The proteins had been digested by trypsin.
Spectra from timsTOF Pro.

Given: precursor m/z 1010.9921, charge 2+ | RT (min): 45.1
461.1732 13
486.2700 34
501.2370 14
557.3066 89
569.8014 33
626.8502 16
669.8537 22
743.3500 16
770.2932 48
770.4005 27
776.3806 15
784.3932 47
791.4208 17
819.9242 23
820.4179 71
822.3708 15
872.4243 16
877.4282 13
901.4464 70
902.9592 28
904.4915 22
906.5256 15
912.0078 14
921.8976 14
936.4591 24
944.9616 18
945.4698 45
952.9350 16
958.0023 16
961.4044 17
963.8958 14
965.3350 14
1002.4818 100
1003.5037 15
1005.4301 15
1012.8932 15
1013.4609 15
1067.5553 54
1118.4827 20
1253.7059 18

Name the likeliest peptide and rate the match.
{"RTEVAPHLYAISDNAYSN": "confident, 99%"}

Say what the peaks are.
770.2932 [y7], 486.2700 [b4], 557.3066 [b5], 791.4208 [b7], 904.4915 [b8], 1067.5553 [b9], 569.8014 [b10^2], 669.8537 [b12^2], 784.3932 [b14^2], 819.9242 [b15^2], 901.4464 [b16^2], 944.9616 [b17^2], 936.4591 [b17-17^2], 1002.4818 [precursor-17^2]

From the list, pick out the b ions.
b4, b5, b7, b8, b9, b10, b12, b14, b15, b16 and b17.

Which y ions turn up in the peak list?
y7.

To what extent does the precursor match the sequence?
The calculated value is m/z 1010.9898, and the resulting error is +2.3 ppm.

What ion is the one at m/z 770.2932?
m/z 770.2932 is due to y7, that is, the last 7 residues (SDNAYSN), charge 1+.